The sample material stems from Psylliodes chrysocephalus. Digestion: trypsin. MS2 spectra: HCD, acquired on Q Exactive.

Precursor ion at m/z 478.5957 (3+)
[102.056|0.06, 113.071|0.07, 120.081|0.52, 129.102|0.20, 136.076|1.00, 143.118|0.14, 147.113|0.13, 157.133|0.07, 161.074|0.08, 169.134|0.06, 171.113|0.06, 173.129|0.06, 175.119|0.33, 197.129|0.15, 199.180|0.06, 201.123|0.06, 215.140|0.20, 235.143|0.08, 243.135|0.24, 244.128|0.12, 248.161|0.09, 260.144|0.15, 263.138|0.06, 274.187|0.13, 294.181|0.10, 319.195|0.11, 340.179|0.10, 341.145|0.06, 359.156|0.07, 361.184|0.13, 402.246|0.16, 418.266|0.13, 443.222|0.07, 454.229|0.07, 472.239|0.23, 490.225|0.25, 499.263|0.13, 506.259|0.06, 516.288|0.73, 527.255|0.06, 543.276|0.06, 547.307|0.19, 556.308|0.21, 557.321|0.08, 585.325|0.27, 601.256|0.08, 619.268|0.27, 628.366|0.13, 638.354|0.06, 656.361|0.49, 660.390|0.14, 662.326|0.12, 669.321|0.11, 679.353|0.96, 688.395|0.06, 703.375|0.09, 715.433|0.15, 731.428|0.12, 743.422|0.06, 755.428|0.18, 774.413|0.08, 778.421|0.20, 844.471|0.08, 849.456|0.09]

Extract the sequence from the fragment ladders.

Since the precursor at m/z 478.5957 has charge 3+, its neutral mass is 1432.765 Da.

y series, C-terminal end first, starting from the mass of water plus a proton (19.018):
y1 175.119: +156.101 = R
y2 274.187: +99.068 = V
y3 402.246: +128.059 = Q
y4 516.288: +114.042 = N
y5 679.353: +163.065 = Y
y6 778.421: +99.068 = V
y7 849.456: +71.035 = A
Between the last y ion and the whole peptide (MH+): 584.32 = an unassigned stretch

With a proton (1.007) as the starting point, the b ladder from the N-terminus reads:
b2 244.128: +243.121 = a gap (could be D + K, or G + W, or R + S, in either order)
b3 359.156: +115.028 = D
b4 472.239: +113.083 = L/I
b5 585.325: +113.086 = L/I
b6 656.361: +71.036 = A
b7 755.428: +99.067 = V

Result: [243.121]DLLAVYNQVR, incomplete where a mass is shown. Any L could be I.

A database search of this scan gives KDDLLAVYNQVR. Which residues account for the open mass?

243.121: KD, 243.122 by calculation
Total: 1432.767 Da calculated, 1432.765 Da from the precursor.

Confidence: 0.99
Peak assignments: y1 = 175.119 | y2 = 274.187 | y3 = 402.246 | y4 = 516.288 | y5 = 679.353 | y5²⁺ = 340.179 | y6 = 778.421 | y7 = 849.456 | b2 = 244.128 | b3 = 359.156 | b4 = 472.239 | b5 = 585.325 | b6 = 656.361 | b7 = 755.428 | y4-NH3 = 499.263 | y5-NH3 = 662.326 | b3-H2O = 341.145 | b4-H2O = 454.229 | b6-H2O = 638.354 | a6 = 628.366 | internal AV-CO = 143.118 | internal AV = 171.113 | internal VY-CO = 235.143 | internal VY = 263.138 | immonium Y = 136.076
Probable second peptide in the scan: KEQGLFALEVATK, charge 3, m/z 478.60; its peaks: y1 = 147.113 | y2 = 248.161 | y3 = 319.195 | y4 = 418.266 | b4 = 443.222 | y5 = 547.307 | b5 = 556.308 | y6 = 660.390 | b6 = 703.375 | y7 = 731.428 | b7 = 774.413